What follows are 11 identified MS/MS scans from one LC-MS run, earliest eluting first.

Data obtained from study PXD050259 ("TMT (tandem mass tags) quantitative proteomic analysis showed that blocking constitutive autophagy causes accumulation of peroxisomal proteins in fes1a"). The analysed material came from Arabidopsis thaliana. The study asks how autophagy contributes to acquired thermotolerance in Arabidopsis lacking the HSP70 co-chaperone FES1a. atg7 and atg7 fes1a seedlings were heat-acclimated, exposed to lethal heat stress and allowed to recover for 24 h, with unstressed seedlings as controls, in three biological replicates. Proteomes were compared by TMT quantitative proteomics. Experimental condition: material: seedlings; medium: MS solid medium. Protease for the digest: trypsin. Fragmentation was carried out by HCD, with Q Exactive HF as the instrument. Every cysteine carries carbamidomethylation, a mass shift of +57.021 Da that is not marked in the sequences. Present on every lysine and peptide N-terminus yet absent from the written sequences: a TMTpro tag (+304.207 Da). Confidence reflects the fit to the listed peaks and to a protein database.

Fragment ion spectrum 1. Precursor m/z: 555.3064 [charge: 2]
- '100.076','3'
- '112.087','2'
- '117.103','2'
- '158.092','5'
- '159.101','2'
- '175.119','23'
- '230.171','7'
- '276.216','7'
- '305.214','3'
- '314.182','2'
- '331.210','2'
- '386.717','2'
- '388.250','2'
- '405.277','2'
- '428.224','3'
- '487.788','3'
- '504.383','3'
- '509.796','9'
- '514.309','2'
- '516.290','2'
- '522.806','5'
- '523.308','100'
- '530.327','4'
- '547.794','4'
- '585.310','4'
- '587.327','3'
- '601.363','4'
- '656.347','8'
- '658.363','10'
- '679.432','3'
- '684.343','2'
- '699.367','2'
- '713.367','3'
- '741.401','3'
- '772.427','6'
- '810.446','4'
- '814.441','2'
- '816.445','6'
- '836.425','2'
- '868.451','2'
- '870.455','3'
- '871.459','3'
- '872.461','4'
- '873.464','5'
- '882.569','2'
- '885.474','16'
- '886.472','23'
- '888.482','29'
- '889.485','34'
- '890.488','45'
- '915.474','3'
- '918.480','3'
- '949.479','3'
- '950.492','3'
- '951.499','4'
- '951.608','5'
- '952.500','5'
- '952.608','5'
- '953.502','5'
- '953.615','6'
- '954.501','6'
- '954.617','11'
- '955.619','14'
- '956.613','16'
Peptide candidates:
1. M(+15.99)AAANGVR [good]
PTMs: oxidation on M1
Peaks accounted for:
523.308: parent-CH4SO²⁺
175.119: y1
658.363: y7
772.427: b6-CH4SO
158.092: y1-NH3
601.363: b4-CH4SO
530.327: b3-CH4SO
305.214: tag ion
587.327: y6
428.224: y4-NH3
112.087: immonium R-NH3
516.290: y5
836.425: b6
314.182: y3-NH3
331.210: y3

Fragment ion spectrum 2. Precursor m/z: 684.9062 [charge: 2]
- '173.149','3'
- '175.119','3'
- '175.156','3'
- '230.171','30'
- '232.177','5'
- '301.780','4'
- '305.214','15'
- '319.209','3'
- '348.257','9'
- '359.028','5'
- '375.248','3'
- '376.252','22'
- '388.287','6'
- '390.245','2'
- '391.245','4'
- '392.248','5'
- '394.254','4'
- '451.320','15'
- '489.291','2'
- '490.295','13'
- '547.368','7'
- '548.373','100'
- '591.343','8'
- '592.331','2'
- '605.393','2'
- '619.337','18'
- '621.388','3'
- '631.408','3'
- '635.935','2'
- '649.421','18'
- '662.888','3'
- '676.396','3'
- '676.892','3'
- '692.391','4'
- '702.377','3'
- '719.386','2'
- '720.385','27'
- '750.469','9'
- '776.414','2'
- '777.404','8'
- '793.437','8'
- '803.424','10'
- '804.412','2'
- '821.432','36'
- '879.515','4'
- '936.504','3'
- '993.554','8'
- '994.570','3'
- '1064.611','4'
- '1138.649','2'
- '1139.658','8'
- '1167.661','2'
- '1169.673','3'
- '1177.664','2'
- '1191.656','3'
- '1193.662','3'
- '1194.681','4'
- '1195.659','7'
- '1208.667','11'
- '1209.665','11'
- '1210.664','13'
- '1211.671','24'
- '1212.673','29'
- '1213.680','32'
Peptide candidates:
1. ANETTPK [firm]
PTMs: only the fixed ones
Peaks accounted for:
548.373: y2
821.432: b5
720.385: b4
376.252: b1
619.337: b3
649.421: y3
305.214: tag ion
451.320: y1
490.295: b2
803.424: b5-H2O
750.469: y4
348.257: a1
993.554: y6
591.343: a3
793.437: a5
879.515: y5
692.391: a4
631.408: y3-H2O
676.892: parent-NH3²⁺ isotope
702.377: b4-H2O
676.396: parent-NH3²⁺
804.412: b5-NH3

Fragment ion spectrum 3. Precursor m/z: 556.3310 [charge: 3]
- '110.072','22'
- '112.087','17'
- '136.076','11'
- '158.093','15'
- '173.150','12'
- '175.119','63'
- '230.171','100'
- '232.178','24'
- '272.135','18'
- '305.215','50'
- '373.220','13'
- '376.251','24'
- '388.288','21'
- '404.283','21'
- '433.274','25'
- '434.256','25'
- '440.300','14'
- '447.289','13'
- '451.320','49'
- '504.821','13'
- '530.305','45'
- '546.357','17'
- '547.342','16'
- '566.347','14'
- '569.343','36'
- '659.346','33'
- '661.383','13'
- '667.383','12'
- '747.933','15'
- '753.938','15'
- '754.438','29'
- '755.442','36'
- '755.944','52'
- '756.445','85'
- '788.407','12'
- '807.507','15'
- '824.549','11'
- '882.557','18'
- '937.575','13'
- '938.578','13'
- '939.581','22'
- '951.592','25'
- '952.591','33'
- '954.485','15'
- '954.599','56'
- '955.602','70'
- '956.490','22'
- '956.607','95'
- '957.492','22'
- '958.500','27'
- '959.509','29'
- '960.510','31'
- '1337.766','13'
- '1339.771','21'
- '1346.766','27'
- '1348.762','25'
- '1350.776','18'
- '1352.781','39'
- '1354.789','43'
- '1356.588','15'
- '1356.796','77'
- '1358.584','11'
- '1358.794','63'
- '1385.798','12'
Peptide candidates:
1. AAKEELQNR [good]
PTMs: only the fixed ones
Peaks accounted for:
175.119: y1
305.215: tag ion
530.305: y4
569.343: b5²⁺
659.346: y5
376.251: b1
272.135: y2-NH3
112.087: immonium R-NH3
158.093: y1-NH3
440.300: b3²⁺
447.289: b2
504.821: b4²⁺

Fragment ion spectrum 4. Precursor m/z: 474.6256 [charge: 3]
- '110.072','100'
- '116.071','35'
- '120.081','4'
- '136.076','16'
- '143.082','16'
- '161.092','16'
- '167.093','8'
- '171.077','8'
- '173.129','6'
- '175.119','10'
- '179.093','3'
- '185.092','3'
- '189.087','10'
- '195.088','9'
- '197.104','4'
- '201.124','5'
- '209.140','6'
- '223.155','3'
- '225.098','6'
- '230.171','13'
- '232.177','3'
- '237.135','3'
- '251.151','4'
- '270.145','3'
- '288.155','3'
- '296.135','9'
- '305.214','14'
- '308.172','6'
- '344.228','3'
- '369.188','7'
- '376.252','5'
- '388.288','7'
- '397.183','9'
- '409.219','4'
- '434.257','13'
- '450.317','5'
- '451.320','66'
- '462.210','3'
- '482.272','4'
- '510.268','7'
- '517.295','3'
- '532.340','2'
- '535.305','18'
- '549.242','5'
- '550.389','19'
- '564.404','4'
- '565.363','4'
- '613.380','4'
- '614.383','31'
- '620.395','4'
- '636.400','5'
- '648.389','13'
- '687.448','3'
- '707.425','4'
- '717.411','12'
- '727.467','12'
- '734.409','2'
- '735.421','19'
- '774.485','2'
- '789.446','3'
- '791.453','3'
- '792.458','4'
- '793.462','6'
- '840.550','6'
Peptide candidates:
1. ETLSHVK [firm]
PTMs: only the fixed ones
Peaks accounted for:
110.072: immonium H
451.320: y1
550.389: y2
735.421: b4
535.305: b2
305.214: tag ion
434.257: b1
648.389: b3
717.411: b4-H2O
225.098: SH internal
173.129: LS-CO internal
209.140: HV-CO internal
201.124: LS internal
620.395: a3
197.104: SH-CO internal
707.425: a4
344.228: y3²⁺
237.135: HV internal
517.295: b2-H2O
687.448: y3
774.485: y4

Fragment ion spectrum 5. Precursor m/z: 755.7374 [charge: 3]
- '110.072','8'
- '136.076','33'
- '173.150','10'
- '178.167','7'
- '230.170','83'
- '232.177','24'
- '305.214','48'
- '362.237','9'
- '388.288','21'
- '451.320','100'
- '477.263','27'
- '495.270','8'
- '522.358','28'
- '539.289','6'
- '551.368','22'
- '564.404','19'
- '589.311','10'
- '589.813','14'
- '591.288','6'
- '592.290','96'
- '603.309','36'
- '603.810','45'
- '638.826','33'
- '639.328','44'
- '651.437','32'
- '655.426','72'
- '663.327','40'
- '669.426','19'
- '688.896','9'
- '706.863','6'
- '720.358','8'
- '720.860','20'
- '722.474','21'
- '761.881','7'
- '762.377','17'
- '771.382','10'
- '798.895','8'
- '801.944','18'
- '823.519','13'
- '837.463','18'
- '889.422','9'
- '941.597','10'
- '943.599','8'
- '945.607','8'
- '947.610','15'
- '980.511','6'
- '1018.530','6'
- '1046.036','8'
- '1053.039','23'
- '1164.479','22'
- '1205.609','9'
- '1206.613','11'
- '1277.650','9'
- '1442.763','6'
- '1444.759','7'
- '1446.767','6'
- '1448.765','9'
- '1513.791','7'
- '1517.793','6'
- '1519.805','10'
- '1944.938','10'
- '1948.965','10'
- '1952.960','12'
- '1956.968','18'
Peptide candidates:
1. GDDAPECDKFAK [firm]
PTMs: only the fixed ones
Peaks accounted for:
451.320: y1
592.290: b3
305.214: tag ion
663.327: b4
522.358: y2
477.263: b2
1164.479: b8
551.368: y4²⁺
669.426: y3
801.944: y8²⁺
837.463: y9²⁺
362.237: b1
688.896: y6²⁺
889.422: b6
798.895: b9²⁺
Another precursor seems to contribute: RGEVENSEAYTASLK (3+), giving y2 564.404, y3 651.437, y4 722.474, y5 823.519, b8 1205.609

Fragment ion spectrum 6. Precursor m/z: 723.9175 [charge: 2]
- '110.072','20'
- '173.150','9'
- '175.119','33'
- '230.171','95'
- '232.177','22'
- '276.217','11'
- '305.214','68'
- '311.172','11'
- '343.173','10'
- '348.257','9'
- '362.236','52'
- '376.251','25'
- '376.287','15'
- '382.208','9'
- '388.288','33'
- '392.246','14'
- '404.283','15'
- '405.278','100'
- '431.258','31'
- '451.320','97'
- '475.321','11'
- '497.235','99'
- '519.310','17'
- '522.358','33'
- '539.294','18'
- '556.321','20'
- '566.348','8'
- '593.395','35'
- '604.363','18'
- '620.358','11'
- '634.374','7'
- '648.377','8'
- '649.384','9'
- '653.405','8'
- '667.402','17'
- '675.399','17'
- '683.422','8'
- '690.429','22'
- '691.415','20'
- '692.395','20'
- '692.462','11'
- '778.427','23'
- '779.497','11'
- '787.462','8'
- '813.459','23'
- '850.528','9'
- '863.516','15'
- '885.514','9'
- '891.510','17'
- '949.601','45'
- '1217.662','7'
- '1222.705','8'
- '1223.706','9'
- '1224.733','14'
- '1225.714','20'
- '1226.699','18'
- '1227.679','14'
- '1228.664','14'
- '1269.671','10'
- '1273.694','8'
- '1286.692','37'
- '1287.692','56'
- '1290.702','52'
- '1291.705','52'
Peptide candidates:
1. SIESGIPVNAR [good]
PTMs: only the fixed ones
Peaks accounted for:
305.214: tag ion
175.119: y1
813.459: y8
778.427: b5
556.321: y5
539.294: y5-NH3
891.510: b6
863.516: a6
392.246: b1
343.173: y3-NH3
634.374: b3

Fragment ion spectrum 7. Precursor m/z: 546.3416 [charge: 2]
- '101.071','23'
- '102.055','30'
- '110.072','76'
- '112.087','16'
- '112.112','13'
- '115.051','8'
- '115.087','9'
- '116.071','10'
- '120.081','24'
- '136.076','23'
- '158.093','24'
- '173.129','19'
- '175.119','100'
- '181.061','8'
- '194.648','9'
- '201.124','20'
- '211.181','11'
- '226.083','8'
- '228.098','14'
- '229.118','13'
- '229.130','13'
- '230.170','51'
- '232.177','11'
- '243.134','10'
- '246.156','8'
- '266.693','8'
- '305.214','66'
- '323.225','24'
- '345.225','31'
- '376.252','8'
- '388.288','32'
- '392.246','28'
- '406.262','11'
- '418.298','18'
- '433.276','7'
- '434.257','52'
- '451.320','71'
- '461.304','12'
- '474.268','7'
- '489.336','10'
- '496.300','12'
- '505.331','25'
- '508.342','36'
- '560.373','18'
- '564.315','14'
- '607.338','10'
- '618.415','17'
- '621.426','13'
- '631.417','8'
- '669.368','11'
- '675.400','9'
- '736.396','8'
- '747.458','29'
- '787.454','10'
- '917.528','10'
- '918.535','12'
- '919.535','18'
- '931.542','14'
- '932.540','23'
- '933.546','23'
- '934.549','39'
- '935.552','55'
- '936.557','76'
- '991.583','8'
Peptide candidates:
1. SIIEVAR [good]
2. SLLEVAR [speculative]
The I/L forms fit the peaks equally well.
PTMs: only the fixed ones
Peaks accounted for, taking the likeliest candidate:
175.119: y1
305.214: tag ion
345.225: y3
102.055: immonium E
747.458: b4
392.246: b1
505.331: b2
158.093: y1-NH3
618.415: b3
112.087: immonium R-NH3
229.130: y2-NH3
246.156: y2
474.268: y4

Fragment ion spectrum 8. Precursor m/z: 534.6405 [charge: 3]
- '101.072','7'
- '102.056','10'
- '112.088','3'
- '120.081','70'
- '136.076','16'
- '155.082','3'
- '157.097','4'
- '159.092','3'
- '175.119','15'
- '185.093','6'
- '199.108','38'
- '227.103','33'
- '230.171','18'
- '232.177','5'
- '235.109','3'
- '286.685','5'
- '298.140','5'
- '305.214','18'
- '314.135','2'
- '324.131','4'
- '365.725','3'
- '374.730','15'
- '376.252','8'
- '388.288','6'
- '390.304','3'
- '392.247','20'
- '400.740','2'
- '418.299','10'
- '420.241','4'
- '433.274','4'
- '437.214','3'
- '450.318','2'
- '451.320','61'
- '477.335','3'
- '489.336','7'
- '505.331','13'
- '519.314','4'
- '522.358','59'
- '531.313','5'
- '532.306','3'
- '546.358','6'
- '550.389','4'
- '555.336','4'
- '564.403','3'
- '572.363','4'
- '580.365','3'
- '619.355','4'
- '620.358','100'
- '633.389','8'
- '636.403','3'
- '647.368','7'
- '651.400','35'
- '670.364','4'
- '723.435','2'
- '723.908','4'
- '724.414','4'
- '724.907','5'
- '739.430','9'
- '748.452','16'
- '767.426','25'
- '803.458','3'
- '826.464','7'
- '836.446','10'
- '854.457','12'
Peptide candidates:
1. SLDFSPEAK [firm]
PTMs: only the fixed ones
Peaks accounted for:
620.358: b3
120.081: immonium F
451.320: y1
522.358: y2
199.108: PE-CO internal
651.400: y3
227.103: PE internal
767.426: b4
392.247: b1
305.214: tag ion
748.452: y4
374.730: y4²⁺
505.331: b2
854.457: b5
836.446: b5-H2O
102.056: immonium E
739.430: a4
633.389: y3-H2O
826.464: a5
185.093: SP internal
298.140: PEA internal
157.097: SP-CO internal
235.109: FS internal
477.335: a2
365.725: y4-H2O²⁺
314.135: SPE internal

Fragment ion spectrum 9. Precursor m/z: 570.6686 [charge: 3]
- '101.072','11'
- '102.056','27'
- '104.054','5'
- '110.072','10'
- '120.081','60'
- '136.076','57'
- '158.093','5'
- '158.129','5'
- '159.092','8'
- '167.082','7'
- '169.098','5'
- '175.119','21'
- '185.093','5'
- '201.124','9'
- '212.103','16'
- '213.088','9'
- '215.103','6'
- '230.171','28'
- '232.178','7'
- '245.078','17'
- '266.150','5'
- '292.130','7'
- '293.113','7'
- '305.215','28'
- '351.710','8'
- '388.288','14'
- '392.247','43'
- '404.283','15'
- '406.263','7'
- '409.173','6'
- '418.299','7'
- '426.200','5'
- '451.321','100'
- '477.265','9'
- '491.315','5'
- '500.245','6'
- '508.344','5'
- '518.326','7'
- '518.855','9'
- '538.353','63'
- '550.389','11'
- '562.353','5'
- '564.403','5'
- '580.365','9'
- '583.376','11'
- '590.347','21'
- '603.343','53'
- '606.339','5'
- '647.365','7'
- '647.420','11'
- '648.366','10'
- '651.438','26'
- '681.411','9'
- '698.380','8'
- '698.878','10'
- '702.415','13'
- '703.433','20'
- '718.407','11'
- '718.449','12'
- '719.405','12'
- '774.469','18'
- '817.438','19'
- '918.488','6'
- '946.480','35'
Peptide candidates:
1. SPNVDEILSK [firm]
PTMs: only the fixed ones
Peaks accounted for:
451.321: y1
538.353: y2
603.343: b3
392.247: b1
946.480: b6
305.215: tag ion
102.056: immonium E
651.438: y3
817.438: b5
702.415: b4
918.488: a6
426.200: PNVD internal
Another precursor seems to contribute: GDILAVGVTEK (3+), giving b2 477.265, y2 580.365, b3 590.347, y3 681.411, b4 703.433, b5 774.469

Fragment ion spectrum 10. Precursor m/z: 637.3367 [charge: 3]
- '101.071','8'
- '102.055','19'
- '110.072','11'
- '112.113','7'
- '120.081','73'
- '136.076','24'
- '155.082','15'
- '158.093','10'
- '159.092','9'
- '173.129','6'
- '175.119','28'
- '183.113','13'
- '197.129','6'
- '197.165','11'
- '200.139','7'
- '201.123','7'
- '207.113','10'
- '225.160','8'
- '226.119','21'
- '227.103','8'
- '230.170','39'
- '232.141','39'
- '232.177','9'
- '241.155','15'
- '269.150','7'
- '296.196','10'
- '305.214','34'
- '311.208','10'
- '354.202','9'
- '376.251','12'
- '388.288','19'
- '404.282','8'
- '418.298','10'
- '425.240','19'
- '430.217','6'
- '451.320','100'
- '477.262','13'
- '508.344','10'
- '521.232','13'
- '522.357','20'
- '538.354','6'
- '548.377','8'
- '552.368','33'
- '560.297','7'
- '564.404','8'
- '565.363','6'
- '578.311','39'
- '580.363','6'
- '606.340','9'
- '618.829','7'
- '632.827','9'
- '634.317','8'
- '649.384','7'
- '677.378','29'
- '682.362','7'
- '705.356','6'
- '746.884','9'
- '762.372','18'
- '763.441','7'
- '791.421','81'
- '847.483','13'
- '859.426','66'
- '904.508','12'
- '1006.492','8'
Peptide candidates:
1. GDTVNIFPGAISSDGR [firm]
PTMs: only the fixed ones
Peaks accounted for:
791.421: b5
120.081: immonium F
859.426: y9
578.311: b3
232.141: y2
305.214: tag ion
677.378: b4
175.119: y1
226.119: PGA internal
762.372: y8
155.082: PG internal
477.262: b2
521.232: y5
183.113: TV-H2O internal
904.508: b6
158.093: y1-NH3
634.317: y6
1006.492: y10
649.384: a4
201.123: TV internal
560.297: y11²⁺
430.217: y9²⁺
705.356: y7
173.129: TV-CO internal

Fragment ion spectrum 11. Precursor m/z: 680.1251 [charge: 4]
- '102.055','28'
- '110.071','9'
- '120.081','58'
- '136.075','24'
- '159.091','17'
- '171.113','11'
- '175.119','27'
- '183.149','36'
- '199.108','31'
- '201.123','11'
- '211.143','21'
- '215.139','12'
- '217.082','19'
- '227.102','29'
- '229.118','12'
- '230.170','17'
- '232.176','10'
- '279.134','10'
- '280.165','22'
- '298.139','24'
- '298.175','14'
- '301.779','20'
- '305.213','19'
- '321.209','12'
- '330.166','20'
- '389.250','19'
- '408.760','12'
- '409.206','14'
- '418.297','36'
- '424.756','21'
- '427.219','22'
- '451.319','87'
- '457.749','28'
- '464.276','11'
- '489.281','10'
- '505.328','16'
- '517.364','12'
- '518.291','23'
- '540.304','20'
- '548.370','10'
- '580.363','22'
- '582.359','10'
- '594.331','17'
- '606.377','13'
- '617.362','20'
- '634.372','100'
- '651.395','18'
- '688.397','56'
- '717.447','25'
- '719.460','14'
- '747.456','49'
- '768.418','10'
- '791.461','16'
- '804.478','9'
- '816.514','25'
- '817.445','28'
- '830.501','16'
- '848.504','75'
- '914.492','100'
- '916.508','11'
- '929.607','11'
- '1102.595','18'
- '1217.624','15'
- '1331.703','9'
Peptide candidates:
1. LSEITPLSELLDSTPEAVETLR [firm]
PTMs: only the fixed ones
Peaks accounted for:
634.372: b3
914.492: y8
848.504: b5
688.397: y6
747.456: b4
183.149: PL-CO internal
418.297: b1
199.108: TP internal
227.102: PE internal
817.445: y7
457.749: y8²⁺
102.055: immonium E
175.119: y1
298.139: PEA internal
518.291: y4
280.165: PLS-H2O internal
427.219: PLSE internal
211.143: PL internal
330.166: SEI internal
617.362: y5
540.304: PLSEL internal
389.250: y3
305.213: tag ion
217.082: SE internal
830.501: b5-H2O
505.328: b2
719.460: a4
298.175: PLS internal
606.377: a3
229.118: LD internal
215.139: IT internal
201.123: LS internal
171.113: AV internal